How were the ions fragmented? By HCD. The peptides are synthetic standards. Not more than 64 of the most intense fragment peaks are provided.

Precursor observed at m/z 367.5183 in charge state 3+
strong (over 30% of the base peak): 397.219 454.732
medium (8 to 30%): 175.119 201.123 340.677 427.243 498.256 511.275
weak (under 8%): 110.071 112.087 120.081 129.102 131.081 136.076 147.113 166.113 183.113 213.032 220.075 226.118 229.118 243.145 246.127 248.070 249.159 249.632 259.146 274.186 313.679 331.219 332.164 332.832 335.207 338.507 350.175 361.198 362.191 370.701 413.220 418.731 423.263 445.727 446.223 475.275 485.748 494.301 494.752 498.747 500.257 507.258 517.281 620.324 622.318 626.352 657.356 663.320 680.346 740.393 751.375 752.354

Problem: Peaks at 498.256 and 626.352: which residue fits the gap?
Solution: The peaks are 128.096 apart, matching lysine (K) with residue mass 128.095.

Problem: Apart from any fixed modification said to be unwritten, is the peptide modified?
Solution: Yep: carbamidomethylation on C2.

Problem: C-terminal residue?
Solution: The residue is arginine (R).

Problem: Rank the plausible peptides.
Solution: SC(+57.02)LNKHWR (0.99)

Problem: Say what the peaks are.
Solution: y1 +R = 175.119 | y2 +W = 361.198 | y3 +H = 498.256 | y3 2+ = 249.632 | y4 +K = 626.352 | y4 2+ = 313.679 | y5 +N = 740.393 | y5 2+ = 370.701 | y6 2+ +L = 427.243 | y7 2+ +C(+57.02) = 507.258 | y7 3+ = 338.507 | b2 +SC(+57.02) = 248.070 | y5-NH3 2+ = 362.191 | y6-NH3 2+ = 418.731 | y7-NH3 2+ = 498.747 | a2 = 220.075 | imm. H = 110.071 | imm. R-NH3 = 112.087